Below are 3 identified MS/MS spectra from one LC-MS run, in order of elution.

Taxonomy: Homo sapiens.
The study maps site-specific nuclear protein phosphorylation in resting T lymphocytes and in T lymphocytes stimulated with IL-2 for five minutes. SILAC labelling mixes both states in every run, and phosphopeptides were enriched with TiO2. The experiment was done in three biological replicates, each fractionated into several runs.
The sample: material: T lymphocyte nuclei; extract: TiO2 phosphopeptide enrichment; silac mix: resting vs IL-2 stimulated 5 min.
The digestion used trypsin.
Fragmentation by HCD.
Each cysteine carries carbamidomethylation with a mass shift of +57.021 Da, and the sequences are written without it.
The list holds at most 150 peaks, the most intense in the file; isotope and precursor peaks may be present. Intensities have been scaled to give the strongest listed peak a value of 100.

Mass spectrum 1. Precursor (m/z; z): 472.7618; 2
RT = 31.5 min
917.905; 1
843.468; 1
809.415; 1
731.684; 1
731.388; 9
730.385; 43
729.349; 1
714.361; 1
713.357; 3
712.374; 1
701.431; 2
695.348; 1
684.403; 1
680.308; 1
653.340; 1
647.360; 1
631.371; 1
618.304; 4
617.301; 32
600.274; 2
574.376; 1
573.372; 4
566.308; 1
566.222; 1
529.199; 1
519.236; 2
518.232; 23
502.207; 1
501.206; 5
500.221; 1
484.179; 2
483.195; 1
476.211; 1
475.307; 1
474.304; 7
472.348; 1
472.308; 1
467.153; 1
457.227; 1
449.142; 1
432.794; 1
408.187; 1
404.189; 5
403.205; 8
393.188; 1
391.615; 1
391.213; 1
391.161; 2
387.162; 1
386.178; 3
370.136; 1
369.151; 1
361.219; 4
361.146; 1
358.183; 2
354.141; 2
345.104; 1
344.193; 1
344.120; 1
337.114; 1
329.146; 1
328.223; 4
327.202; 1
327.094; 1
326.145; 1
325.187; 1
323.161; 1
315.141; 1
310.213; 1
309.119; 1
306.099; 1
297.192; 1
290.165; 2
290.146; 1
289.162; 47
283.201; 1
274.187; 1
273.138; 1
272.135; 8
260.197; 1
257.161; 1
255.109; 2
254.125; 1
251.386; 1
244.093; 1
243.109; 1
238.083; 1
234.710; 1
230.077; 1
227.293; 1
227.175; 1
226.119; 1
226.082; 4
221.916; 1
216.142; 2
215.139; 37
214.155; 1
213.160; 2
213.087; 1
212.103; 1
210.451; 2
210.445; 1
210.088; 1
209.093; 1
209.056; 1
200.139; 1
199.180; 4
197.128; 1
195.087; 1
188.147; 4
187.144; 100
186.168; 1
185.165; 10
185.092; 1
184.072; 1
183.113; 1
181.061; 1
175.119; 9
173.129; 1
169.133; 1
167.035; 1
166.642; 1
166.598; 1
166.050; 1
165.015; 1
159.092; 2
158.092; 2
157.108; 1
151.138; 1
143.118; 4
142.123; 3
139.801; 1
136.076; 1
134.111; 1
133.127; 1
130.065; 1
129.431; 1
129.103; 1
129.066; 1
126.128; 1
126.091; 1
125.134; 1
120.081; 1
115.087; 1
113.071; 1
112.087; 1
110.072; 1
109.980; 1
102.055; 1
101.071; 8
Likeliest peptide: TLLVNN(deam)NR - 0.98
Calculated mass: 943.5087 Da; Explained intensity: 79%; Species: Homo sapiens
What each peak is: a2 at 187.144; y2 at 289.162; y6 at 730.385; b2 at 215.139; y5 at 617.301; y4 at 518.232; int(LV-CO) at 185.165; y1 at 175.119; y6 M+1 at 731.388; y2-NH3 at 272.135; y4-NH3 at 501.206; y3 at 404.189; y5 M+1 at 618.304; a2 M+1 at 188.147; int(LL-CO) at 199.180; b3 at 328.223; y3-H2O at 386.178; y6-NH3 at 713.357; y1-NH3 at 158.092; int(LV) at 213.160; y4 M+1 at 519.236; y2 M+1 at 290.165; y5-NH3 at 600.274; b2 M+1 at 216.142; y3-NH3 at 387.162; y7 at 843.468; int(LL) at 227.175; int(NN(deam)) at 230.077; int(NN(deam)N) at 344.120; imm R-NH3 at 112.087; b2-H2O at 197.128; y6-NH3 M+1 at 714.361; y4-H2O at 500.221; y4-NH3 M+1 at 502.207; int(LV-CO) M+1 at 186.168; y1-H2O at 157.108; b3-H2O at 310.213; int(VNN(deam)) at 329.146; int(LVN) at 327.202; y2-NH3 M+1 at 273.138

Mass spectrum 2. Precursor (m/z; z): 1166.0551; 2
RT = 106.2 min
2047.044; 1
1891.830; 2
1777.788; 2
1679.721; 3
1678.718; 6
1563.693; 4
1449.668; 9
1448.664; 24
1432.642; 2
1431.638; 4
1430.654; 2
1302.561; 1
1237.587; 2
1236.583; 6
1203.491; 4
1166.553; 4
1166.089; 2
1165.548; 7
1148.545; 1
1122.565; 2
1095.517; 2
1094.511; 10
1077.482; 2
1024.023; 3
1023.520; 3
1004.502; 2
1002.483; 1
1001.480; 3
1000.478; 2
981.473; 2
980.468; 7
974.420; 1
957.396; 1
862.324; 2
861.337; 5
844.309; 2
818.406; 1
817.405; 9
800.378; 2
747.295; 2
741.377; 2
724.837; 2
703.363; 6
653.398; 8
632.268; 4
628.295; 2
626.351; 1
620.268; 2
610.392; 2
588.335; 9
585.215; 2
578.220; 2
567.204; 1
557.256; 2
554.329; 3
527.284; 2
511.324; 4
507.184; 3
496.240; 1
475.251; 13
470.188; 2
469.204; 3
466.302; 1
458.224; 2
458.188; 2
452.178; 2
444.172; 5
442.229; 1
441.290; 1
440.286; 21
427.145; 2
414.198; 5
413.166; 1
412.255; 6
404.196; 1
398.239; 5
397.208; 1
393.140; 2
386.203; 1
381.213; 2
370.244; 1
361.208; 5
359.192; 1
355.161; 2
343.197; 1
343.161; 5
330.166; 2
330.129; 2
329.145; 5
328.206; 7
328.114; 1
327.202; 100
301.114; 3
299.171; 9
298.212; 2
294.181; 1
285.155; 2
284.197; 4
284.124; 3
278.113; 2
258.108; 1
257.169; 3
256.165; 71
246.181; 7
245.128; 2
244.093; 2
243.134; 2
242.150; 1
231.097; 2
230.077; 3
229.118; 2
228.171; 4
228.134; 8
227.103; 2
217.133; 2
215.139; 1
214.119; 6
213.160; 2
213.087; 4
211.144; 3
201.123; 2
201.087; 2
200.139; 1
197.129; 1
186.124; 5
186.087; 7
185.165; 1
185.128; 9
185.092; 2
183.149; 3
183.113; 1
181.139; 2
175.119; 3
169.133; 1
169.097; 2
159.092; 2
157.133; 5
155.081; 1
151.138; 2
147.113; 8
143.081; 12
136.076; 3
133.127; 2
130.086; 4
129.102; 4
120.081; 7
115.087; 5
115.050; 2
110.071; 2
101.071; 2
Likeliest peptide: (carb)-VIAINVDDPDAANYNDINDVK - 0.99
Calculated mass: 2330.1026 Da; Explained intensity: 76%; Species: Homo sapiens
What each peak is: b3 at 327.202; b2 at 256.165; y13 at 1448.664; b4 at 440.286; y4 at 475.251; b1 at 143.081; y9 at 1094.511; y13 M+1 at 1449.668; int(AIN) at 299.171; y7 at 817.405; int(IA) at 185.128; y5 at 588.335; y1 at 147.113; int(IN) at 228.134; b6 at 653.398; y2 at 246.181; y8 at 980.468; int(AN) at 186.087; b3 M+1 at 328.206; y11 at 1236.583; y6 at 703.363; y15 at 1678.718; int(NV) at 214.119; int(IAIN) at 412.255; int(NV-CO) at 186.124; int(IA-CO) at 157.133; int(NVD) at 329.145; int(AINV) at 398.239; int(NDI) at 343.161; a1 at 115.087; int(NVDD) at 444.172; y3 at 361.208; int(DP) at 213.087; y1-H2O at 129.102; a2 at 228.171; y14 at 1563.693; int(PDAANY) at 632.268; y1-NH3 at 130.086; y13-NH3 at 1431.638; b2 M+1 at 257.169; int(PDA) at 284.124; int(ND) at 230.077; int(NYND) at 507.184; imm Y at 136.076; b5 at 554.329; int(PDAAN) at 469.204; y15 M+1 at 1679.721; y9-NH3 at 1077.482; int(DI-CO) at 201.123; int(PDAA) at 355.161; int(NY) at 278.113; int(DI) at 229.118; y17 at 1891.830; y11 M+1 at 1237.587; int(VDD) at 330.129; int(DIND) at 458.188; y9 M+1 at 1095.517; int(IAI) at 298.212; y13-NH3 M+1 at 1432.642; y4-NH3 at 458.224; y16 at 1777.788; y7-NH3 at 800.378; y13-H2O at 1430.654; int(YND) at 393.140; y13++ at 724.837; y8 M+1 at 981.473; int(DP-CO) at 185.092; int(INVD) at 442.229; b4 M+1 at 441.290; y7 M+1 at 818.406; int(DAA) at 258.108; int(IN-CO) at 200.139; int(DDP) at 328.114; y3-H2O at 343.197

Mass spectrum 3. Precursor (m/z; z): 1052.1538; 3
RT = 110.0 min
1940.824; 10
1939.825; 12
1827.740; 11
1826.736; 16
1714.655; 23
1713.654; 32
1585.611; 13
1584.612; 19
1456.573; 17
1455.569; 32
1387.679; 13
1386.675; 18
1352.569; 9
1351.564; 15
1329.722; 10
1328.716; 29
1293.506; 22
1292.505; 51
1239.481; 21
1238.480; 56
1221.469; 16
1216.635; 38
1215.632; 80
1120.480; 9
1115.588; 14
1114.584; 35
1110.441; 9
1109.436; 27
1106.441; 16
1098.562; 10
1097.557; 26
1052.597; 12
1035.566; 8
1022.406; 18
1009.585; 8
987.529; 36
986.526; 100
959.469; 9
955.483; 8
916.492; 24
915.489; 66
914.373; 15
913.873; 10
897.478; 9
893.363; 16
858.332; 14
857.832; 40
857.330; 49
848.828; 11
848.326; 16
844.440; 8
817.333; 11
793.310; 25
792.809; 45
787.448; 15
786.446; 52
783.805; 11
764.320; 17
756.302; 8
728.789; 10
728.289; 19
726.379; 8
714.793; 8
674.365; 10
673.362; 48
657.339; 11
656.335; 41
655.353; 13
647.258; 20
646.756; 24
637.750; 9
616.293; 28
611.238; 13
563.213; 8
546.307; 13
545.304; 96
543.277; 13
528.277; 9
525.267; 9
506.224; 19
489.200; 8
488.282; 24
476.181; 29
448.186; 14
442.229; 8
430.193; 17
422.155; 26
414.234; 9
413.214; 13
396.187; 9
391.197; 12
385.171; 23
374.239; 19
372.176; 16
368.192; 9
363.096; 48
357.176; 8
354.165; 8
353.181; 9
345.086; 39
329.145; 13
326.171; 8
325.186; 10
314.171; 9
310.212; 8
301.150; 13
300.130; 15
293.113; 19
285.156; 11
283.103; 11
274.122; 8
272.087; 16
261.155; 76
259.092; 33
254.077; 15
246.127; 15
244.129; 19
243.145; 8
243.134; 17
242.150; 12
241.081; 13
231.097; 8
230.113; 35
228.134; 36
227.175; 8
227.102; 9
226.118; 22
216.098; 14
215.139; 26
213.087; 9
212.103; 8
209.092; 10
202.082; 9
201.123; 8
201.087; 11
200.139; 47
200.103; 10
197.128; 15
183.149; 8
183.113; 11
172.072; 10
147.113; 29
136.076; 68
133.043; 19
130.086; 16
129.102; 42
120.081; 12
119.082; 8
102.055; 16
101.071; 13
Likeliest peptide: N(deam)SCISEEERDAYEELLTQAEIQGNINK - 0.99
Calculated mass: 3153.4408 Da; Explained intensity: 79%; Species: Homo sapiens
What each peak is: y9 at 986.526; y5 at 545.304; y11 at 1215.632; y2 at 261.155; imm Y at 136.076; y8 at 915.489; y7 at 786.446; b11 at 1292.505; b14++ at 857.330; y6 at 673.362; b3 at 363.096; int(NI-CO) at 200.139; b13++ at 792.809; y1-H2O at 129.102; y6-NH3 at 656.335; b14++ M+1 at 857.832; b3-H2O at 345.086; y11 M+1 at 1216.635; y9 M+1 at 987.529; int(NI) at 228.134; int(TQ) at 230.113; y10 at 1114.584; int(EE) at 259.092; b14 at 1713.654; b12 at 1455.569; b4 at 476.181; y1 at 147.113; y12 at 1328.716; y10-NH3 at 1097.557; int(YEE) at 422.155; int(LT) at 215.139; b13++ M+1 at 793.310; y4 at 488.282; y8 M+1 at 916.492; b11++ at 646.756; b14 M+1 at 1714.655; b11 M+1 at 1293.506; b11++ M+1 at 647.258; int(YE) at 293.113; imm C(cam) at 133.043; y3 at 374.239; y2-NH3 at 244.129; b12++ at 728.289; b13 at 1584.612; int(TQAE) at 430.193; int(EL) at 243.134; b12 M+1 at 1456.573; b14-H2O++ at 848.326; imm E at 102.055; b15 at 1826.736; y1-NH3 at 130.086; b9 at 1106.441; b10 at 1221.469; int(EEL) at 372.176; int(CI-CO) at 246.127; int(LT-H2O) at 197.128; b15++ M+1 at 914.373; int(QGN) at 300.130; y7 M+1 at 787.448; a4 at 448.186; b14++ M+2 at 858.332; y10 M+1 at 1115.588; b10++ at 611.238; y5 M+1 at 546.307; int(EE-H2O) at 241.081; int(TQA) at 301.150; imm Q at 101.071; b13 M+1 at 1585.611; int(IQGN) at 413.214; int(QAE) at 329.145; b16 at 1939.825; int(IQ) at 242.150; int(GNI) at 285.156; y6-NH3 M+1 at 657.339; b15 M+1 at 1827.740; b13-H2O++ at 783.805; int(AE) at 201.087; b14-H2O++ M+1 at 848.828; int(IS-H2O) at 183.113; int(GN) at 172.072; y12 M+1 at 1329.722; y10-NH3 M+1 at 1098.562; b15++ at 913.873; y6 M+1 at 674.365; b16 M+1 at 1940.824; b12++ M+1 at 728.789; int(QA) at 200.103; y5-NH3 at 528.277; b19++ at 1120.480; b11-H2O++ at 637.750; int(LTQA) at 414.234; int(AEI) at 314.171; y8-H2O at 897.478; int(QAEI) at 442.229; int(LL) at 227.175; int(IS) at 201.123; b5 at 563.213; int(EEL-H2O) at 354.165; y2-H2O at 243.145; int(CI) at 274.122; int(TQ-H2O) at 212.103; int(EE-CO) at 231.097